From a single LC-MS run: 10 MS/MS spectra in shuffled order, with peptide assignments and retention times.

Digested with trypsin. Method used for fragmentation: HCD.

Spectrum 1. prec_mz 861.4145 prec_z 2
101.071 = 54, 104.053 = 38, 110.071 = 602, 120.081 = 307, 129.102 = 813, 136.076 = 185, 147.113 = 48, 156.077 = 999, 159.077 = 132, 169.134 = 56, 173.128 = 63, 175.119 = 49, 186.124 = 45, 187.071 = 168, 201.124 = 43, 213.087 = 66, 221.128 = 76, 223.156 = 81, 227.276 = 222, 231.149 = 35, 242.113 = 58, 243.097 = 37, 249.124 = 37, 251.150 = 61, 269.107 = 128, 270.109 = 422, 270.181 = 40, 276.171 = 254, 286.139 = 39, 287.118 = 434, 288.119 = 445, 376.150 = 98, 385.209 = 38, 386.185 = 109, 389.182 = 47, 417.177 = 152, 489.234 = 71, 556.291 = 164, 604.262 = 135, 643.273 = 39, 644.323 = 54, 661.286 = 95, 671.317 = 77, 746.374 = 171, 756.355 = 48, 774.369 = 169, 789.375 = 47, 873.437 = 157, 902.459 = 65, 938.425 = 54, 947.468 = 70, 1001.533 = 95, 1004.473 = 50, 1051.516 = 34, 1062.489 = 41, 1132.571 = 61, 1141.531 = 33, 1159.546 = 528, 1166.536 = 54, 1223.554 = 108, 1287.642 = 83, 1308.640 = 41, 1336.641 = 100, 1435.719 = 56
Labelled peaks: 156.077 [y1+ +H], 287.118 [y2+ +M], 386.185 [y3+ +V], 556.291 [y5+ +GL], 671.317 [y6+ +D], 947.468 [y8+ +YL], 1062.489 [y9+ +D], 1159.546 [y10+ +P], 1287.642 [y11+ +K], 644.323 [y11++], 187.071 [b2+ +DA], 288.119 [b3+ +T], 938.425 [b8+], 1051.516 [b9+ +L], 1166.536 [b10+ +D], 1223.554 [b11+ +G], 1336.641 [b12+ +L], 1435.719 [b13+ +V], 269.107 [y2-H2O+], 1141.531 [y10-H2O+], 270.109 [b3-H2O+], 417.177 [b4-H2O+], 159.077 [a2+], 1308.640 [a12+], 213.087 [int PD], 221.128 [int TF-CO], 249.124 [int TF], 270.181 [int GLV], 276.171 [int FK], 286.139 [int LDG], 376.150 [int PDY], 385.209 [int DGLV], 489.234 [int PDYL], 604.262 [int PDYLD], 661.286 [int PDYLDG], 104.053 [immonium M], 110.071 [immonium H], 120.081 [immonium F], 136.076 [immonium Y]
Leading candidate: DATFKPDYLDGLVMH
Confidence in the match: high
tR = 59.2 min

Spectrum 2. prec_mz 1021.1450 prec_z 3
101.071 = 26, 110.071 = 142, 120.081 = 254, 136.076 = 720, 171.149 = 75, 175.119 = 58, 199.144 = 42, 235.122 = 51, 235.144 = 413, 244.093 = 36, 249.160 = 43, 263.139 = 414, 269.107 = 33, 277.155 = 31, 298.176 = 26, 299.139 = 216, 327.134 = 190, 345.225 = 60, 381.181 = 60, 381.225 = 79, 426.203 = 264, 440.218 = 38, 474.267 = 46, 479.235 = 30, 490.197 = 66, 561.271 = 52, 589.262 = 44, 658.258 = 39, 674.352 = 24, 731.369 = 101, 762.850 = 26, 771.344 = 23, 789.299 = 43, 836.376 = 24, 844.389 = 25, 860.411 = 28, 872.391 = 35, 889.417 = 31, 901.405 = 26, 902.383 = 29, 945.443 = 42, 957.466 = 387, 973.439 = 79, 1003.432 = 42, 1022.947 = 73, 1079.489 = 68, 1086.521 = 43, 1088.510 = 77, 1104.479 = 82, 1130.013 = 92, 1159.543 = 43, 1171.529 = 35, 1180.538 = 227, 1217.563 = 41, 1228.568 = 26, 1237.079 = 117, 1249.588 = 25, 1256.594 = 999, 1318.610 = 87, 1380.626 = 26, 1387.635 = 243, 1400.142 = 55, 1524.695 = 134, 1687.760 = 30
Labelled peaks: 175.119 [y1+ +R], 345.225 [y3+ +GI], 474.267 [y4+ +E], 674.352 [y6+ +AE], 731.369 [y7+ +G], 860.411 [y8+ +E], 957.466 [y9+ +P], 479.235 [y9++], 1088.510 [y10+ +M], 1159.543 [y11+ +A], 1256.594 [y12+ +P], 1387.635 [y13+ +M], 1524.695 [y14+ +H], 762.850 [y14++], 1687.760 [y15+ +Y], 844.389 [y15++], 901.405 [y16++ +N], 1022.947 [y18++ +NE], 1079.489 [y19++ +L], 1130.013 [y20++ +T], 1180.538 [y21++ +T], 1237.079 [y22++ +I], 1318.610 [y23++ +Y], 1400.142 [y24++ +Y], 263.139 [b2+ +VY], 426.203 [b3+ +Y], 589.262 [b4+ +Y], 1171.529 [y21-H2O++], 1228.568 [y22-NH3++], 235.144 [a2+], 561.271 [a4+], 244.093 [int NE], 249.160 [int YI-CO], 269.107 [int HM], 277.155 [int YI], 299.139 [int YY-CO], 327.134 [int YY], 440.218 [int YYI], 490.197 [int YYY], 110.071 [immonium H], 136.076 [immonium Y]
Leading candidate: VYYYITTLNENYHMPAMPEGAEEGIR
Confidence in the match: high
tR = 60.8 min

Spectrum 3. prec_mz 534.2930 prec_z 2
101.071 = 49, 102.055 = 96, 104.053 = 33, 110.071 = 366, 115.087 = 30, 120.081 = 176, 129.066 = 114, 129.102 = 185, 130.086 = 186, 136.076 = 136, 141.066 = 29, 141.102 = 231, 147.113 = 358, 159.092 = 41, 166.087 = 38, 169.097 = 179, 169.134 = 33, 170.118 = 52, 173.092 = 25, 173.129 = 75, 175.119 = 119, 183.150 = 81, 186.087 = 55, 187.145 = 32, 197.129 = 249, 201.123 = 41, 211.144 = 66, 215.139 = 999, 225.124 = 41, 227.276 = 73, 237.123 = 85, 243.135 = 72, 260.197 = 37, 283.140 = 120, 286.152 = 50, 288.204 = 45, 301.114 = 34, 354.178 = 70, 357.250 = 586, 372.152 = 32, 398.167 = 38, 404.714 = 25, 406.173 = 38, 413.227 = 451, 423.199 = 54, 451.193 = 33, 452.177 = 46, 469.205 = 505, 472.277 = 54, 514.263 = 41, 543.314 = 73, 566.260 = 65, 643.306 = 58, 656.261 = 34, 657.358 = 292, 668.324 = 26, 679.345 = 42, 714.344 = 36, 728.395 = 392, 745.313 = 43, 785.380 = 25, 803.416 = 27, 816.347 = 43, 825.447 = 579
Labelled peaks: 147.113 [y1+ +K], 260.197 [y2+ +I], 357.250 [y3+ +P], 472.277 [y4+ +D], 543.314 [y5+ +A], 657.358 [y6+ +N], 728.395 [y7+ +A], 825.447 [y8+ +P], 413.227 [y8++], 243.135 [b2+ +EI], 129.102 [y1-H2O+], 130.086 [y1-NH3+], 404.714 [y8-NH3++], 225.124 [b2-H2O+], 102.055 [a1+], 215.139 [a2+], 141.102 [int PA-CO], 169.097 [int PA], 183.150 [int IP-CO], 186.087 [int AN], 211.144 [int IP], 283.140 [int PAN], 301.114 [int NAD], 354.178 [int PANA], 372.152 [int ANAD], 398.167 [int NADP], 469.205 [int PANAD], 566.260 [int PANADP]
Leading candidate: EIPANADPIK
Confidence in the match: high
tR = 21.0 min

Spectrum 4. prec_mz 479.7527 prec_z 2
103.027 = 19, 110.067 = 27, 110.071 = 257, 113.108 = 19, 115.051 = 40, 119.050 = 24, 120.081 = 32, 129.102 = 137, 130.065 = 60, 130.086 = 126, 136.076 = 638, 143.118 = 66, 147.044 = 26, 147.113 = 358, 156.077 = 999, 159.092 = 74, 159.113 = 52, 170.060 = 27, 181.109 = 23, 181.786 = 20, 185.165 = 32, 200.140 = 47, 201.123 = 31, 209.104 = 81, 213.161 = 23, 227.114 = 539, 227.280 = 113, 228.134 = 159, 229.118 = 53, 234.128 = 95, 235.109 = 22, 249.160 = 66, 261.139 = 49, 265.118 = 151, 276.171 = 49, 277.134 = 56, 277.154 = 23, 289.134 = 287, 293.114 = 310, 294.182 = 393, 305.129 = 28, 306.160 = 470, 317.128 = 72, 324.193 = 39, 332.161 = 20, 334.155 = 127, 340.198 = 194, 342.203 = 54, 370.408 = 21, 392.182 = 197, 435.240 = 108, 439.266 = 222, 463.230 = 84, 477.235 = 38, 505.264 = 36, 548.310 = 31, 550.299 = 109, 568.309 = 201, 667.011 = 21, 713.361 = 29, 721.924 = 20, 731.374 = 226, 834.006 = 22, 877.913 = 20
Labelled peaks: 156.077 [y1+ +H], 227.114 [y2+ +A], 340.198 [y3+ +L], 439.266 [y4+ +V], 568.309 [y5+ +E], 731.374 [y6+ +Y], 115.051 [b2+ +GG], 228.134 [b3+ +I], 209.104 [y2-H2O+], 550.299 [y5-H2O+], 713.361 [y6-H2O+], 200.140 [a3+], 185.165 [int VL-CO], 201.123 [int EV-CO], 213.161 [int VL], 229.118 [int EV], 249.160 [int IY-CO], 265.118 [int YE-CO], 277.154 [int IY], 293.114 [int YE], 324.193 [int EVL-H2O], 342.203 [int EVL], 392.182 [int YEV], 505.264 [int IYEV], 110.071 [immonium H], 136.076 [immonium Y]
Leading candidate: GGIYEVLAH
Confidence in the match: high
tR = 36.0 min

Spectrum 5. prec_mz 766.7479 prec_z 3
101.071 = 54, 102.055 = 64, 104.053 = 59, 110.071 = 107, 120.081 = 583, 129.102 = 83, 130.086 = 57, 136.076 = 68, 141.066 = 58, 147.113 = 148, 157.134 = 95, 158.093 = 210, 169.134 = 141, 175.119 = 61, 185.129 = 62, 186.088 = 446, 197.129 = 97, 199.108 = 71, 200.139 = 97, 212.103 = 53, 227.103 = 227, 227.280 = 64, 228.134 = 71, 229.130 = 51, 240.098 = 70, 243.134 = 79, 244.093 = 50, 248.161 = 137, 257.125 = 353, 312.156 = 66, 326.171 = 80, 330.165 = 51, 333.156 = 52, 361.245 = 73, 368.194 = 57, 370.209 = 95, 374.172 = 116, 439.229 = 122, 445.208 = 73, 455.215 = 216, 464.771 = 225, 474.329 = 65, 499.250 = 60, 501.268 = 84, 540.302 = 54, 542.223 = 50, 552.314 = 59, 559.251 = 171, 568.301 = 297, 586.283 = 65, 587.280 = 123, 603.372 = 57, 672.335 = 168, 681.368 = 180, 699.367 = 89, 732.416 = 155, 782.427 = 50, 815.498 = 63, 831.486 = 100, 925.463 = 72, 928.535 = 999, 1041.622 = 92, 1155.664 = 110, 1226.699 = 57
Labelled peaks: 147.113 [y1+ +K], 248.161 [y2+ +T], 361.245 [y3+ +I], 474.329 [y4+ +L], 603.372 [y5+ +E], 732.416 [y6+ +E], 831.486 [y7+ +V], 928.535 [y8+ +P], 464.771 [y8++], 1041.622 [y9+ +L], 1155.664 [y10+ +N], 1226.699 [y11+ +A], 186.088 [b2+ +NA], 257.125 [b3+ +A], 370.209 [b4+ +L], 499.250 [b5+ +E], 586.283 [b6+ +S], 699.367 [b7+ +L], 925.463 [b9+ +PE], 129.102 [y1-H2O+], 130.086 [y1-NH3+], 240.098 [b3-NH3+], 158.093 [a2+], 229.130 [a3+], 157.134 [int AL-CO], 169.134 [int PV-CO], 185.129 [int AL], 197.129 [int PV], 199.108 [int PE-CO], 200.139 [int NL-CO], 227.103 [int PE], 228.134 [int NL], 243.134 [int LE], 312.156 [int LES-H2O], 326.171 [int PVE], 330.165 [int LES], 333.156 [int FAN], 374.172 [int PEF], 445.208 [int PEFA], 455.215 [int PVEE], 559.251 [int PEFAN], 568.301 [int PVEEL], 672.335 [int PEFANL], 102.055 [immonium E], 120.081 [immonium F]
Leading candidate: NAALESLPEFANLPVEELITK
Confidence in the match: high
tR = 81.5 min

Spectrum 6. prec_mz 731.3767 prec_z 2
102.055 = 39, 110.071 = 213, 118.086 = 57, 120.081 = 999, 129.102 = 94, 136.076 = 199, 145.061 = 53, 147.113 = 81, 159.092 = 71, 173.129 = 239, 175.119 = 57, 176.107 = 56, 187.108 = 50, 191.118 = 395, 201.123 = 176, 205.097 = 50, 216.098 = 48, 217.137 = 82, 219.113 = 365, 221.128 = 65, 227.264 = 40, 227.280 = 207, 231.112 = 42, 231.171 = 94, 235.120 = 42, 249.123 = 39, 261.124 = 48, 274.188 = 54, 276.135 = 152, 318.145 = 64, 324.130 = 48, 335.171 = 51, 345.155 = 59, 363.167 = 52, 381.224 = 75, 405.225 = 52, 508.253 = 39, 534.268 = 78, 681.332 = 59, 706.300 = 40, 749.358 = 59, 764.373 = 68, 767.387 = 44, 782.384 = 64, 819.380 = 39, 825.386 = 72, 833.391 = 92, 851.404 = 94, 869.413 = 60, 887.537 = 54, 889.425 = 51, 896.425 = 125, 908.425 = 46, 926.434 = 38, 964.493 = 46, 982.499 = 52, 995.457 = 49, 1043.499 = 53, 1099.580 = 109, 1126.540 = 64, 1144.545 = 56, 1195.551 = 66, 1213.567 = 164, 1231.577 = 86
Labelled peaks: 118.086 [y1+ +V], 231.171 [y2+ +L], 1099.580 [y10+], 219.113 [b2+ +FA], 276.135 [b3+ +G], 363.167 [b4+ +S], 767.387 [b8+], 896.425 [b9+ +E], 1043.499 [b10+ +F], 1144.545 [b11+ +T], 1231.577 [b12+ +S], 345.155 [b4-H2O+], 1126.540 [b11-H2O+], 1213.567 [b12-H2O+], 191.118 [a2+], 335.171 [a4+], 145.061 [int GS], 173.129 [int SL-CO], 201.123 [int SL], 216.098 [int AGS], 221.128 [int FT-CO], 231.112 [int FT-H2O], 249.123 [int FT], 324.130 [int GHE], 405.225 [int PLGH], 534.268 [int PLGHE], 681.332 [int PLGHEF], 102.055 [immonium E], 110.071 [immonium H], 120.081 [immonium F]
Leading candidate: FAGSPLGHEFTSLV
Confidence in the match: high
tR = 59.8 min

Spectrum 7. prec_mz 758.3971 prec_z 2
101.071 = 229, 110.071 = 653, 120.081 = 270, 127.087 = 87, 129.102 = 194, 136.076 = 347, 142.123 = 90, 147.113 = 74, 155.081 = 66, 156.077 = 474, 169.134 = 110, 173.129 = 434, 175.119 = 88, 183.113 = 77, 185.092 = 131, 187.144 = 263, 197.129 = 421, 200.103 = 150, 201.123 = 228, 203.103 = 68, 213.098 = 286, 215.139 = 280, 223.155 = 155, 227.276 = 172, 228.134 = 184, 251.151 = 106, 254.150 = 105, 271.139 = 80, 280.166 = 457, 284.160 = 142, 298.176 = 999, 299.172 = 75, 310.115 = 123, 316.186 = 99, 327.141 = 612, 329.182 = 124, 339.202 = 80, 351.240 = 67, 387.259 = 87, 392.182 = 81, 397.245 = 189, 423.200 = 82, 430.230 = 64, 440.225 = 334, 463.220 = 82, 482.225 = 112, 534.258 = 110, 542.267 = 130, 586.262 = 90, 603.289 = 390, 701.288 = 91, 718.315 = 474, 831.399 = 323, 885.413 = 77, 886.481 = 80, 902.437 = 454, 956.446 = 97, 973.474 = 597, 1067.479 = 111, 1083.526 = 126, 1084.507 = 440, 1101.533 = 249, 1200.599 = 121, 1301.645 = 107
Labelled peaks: 156.077 [y1+ +H], 213.098 [y2+ +G], 327.141 [y3+ +N], 440.225 [y4+ +I], 603.289 [y5+ +Y], 718.315 [y6+ +D], 831.399 [y7+ +I], 902.437 [y8+ +A], 973.474 [y9+ +A], 1101.533 [y10+ +Q], 1200.599 [y11+ +V], 1301.645 [y12+ +T], 215.139 [b2+ +IT], 316.186 [b3+ +T], 310.115 [y3-NH3+], 423.200 [y4-NH3+], 586.262 [y5-NH3+], 701.288 [y6-NH3+], 885.413 [y8-NH3+], 956.446 [y9-NH3+], 1083.526 [y10-H2O+], 1084.507 [y10-NH3+], 542.267 [y10-H2O++], 197.129 [b2-H2O+], 298.176 [b3-H2O+], 397.245 [b4-H2O+], 187.144 [a2+], 173.129 [int TV-CO], 183.113 [int TV-H2O], 185.092 [int TT-H2O], 200.103 [int QA], 201.123 [int TV], 203.103 [int TT], 228.134 [int VQ], 271.139 [int QAA], 299.172 [int VQA], 329.182 [int TVQ], 392.182 [int IDY], 430.230 [int TTVQ], 463.220 [int AIDY], 101.071 [immonium Q], 110.071 [immonium H], 136.076 [immonium Y]
Leading candidate: ITTVQAAIDYINGH
Confidence in the match: high
tR = 59.2 min

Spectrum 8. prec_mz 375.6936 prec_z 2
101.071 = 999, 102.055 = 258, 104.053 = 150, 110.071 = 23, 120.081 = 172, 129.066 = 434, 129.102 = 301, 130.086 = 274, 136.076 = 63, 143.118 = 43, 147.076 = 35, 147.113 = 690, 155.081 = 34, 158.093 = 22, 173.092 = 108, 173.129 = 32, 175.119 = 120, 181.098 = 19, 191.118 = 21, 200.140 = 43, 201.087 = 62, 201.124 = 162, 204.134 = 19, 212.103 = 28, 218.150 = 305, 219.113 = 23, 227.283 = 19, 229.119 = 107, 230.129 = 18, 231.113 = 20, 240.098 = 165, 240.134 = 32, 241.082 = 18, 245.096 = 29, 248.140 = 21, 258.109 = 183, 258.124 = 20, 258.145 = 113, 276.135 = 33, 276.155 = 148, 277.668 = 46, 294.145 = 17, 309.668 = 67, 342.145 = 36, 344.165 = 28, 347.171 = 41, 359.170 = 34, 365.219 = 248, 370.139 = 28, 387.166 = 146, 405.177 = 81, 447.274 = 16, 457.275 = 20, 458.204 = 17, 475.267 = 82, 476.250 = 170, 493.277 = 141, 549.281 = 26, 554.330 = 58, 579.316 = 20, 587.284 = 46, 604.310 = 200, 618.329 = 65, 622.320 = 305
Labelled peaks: 147.113 [y1+ +K], 218.150 [y2+ +A], 365.219 [y3+ +F], 493.277 [y4+ +Q], 622.320 [y5+ +E], 129.066 [b2+ +GA], 258.109 [b3+ +E], 129.102 [y1-H2O+], 130.086 [y1-NH3+], 200.140 [y2-H2O+], 201.124 [y2-NH3+], 475.267 [y4-H2O+], 476.250 [y4-NH3+], 604.310 [y5-H2O+], 240.098 [b3-H2O+], 101.071 [a2+], 173.092 [int AE-CO], 191.118 [int FA-CO], 201.087 [int AE], 219.113 [int FA], 248.140 [int QF-CO], 276.135 [int QF], 347.171 [int QFA], 387.166 [int EQF-H2O], 405.177 [int EQF], 102.055 [immonium E], 120.081 [immonium F]
Leading candidate: GAEQFAK
Confidence in the match: high
tR = 6.4 min

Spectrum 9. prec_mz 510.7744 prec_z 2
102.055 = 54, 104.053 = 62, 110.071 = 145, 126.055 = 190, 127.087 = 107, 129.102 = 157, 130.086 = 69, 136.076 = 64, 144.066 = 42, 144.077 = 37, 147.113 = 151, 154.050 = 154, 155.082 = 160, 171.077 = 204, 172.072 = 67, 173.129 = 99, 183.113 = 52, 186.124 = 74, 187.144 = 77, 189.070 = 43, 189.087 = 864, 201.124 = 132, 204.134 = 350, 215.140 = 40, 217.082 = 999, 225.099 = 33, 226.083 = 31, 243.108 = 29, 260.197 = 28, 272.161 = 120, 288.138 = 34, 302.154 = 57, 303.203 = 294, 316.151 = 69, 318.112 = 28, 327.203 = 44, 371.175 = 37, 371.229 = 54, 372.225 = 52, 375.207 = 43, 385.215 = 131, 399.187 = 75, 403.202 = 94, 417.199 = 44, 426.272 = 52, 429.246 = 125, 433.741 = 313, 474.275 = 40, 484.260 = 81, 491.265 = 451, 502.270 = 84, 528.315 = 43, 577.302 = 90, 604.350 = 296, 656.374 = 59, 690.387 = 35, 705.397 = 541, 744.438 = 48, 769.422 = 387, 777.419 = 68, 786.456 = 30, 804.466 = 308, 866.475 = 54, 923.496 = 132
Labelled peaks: 147.113 [y1+ +K], 204.134 [y2+ +G], 303.203 [y3+ +V], 491.265 [y5+ +GM], 604.350 [y6+ +I], 705.397 [y7+ +T], 804.466 [y8+ +V], 217.082 [b2+ +SE], 316.151 [b3+ +V], 417.199 [b4+ +T], 129.102 [y1-H2O+], 130.086 [y1-NH3+], 186.124 [y2-H2O+], 786.456 [y8-H2O+], 399.187 [b4-H2O+], 189.087 [a2+], 173.129 [int VT-CO], 183.113 [int VT-H2O], 187.144 [int TI-CO], 189.070 [int GM], 201.124 [int VT], 215.140 [int TI], 272.161 [int TIG], 288.138 [int GMV], 302.154 [int IGM], 371.229 [int VTIG], 403.202 [int TIGM], 102.055 [immonium E], 104.053 [immonium M]
Leading candidate: SEVTIGMVGK
Confidence in the match: high
tR = 24.5 min

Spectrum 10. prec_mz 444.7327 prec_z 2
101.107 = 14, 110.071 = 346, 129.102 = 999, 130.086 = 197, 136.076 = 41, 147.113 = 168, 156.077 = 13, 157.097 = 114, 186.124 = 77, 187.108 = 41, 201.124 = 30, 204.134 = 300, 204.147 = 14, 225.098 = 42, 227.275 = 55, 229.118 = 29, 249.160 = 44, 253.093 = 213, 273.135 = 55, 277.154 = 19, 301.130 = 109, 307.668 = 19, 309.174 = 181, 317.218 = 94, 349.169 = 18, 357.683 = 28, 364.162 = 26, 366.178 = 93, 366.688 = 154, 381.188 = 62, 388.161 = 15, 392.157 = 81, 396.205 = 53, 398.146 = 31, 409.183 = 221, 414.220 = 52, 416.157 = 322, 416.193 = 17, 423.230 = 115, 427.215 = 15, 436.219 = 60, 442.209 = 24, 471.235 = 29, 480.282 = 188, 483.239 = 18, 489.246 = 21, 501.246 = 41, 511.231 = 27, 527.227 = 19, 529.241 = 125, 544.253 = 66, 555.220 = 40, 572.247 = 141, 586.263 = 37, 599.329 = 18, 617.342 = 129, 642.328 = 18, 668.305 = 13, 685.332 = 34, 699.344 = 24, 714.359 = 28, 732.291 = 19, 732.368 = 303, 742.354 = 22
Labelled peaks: 147.113 [y1+ +K], 204.134 [y2+ +G], 317.218 [y3+ +L], 480.282 [y4+ +Y], 617.342 [y5+ +H], 309.174 [y5++], 732.368 [y6+ +D], 366.688 [y6++], 157.097 [b1+ +(carb)-I], 409.183 [b3+ +DH], 572.247 [b4+ +Y], 685.332 [b5+ +L], 742.354 [b6+ +G], 130.086 [y1-NH3+], 186.124 [y2-H2O+], 187.108 [y2-NH3+], 714.359 [y6-H2O+], 357.683 [y6-H2O++], 129.102 [a1+], 381.188 [a3+], 544.253 [a4+], 436.219 [precursor-NH3++], 225.098 [int DH-CO], 249.160 [int YL-CO], 253.093 [int DH], 273.135 [int HY-CO], 277.154 [int YL], 301.130 [int HY], 416.157 [int DHY], 471.235 [int HYLG], 529.241 [int DHYL], 101.107 [immonium K], 110.071 [immonium H], 136.076 [immonium Y]
Leading candidate: (carb)-IDHYLGK
Confidence in the match: fairly high
tR = 31.7 min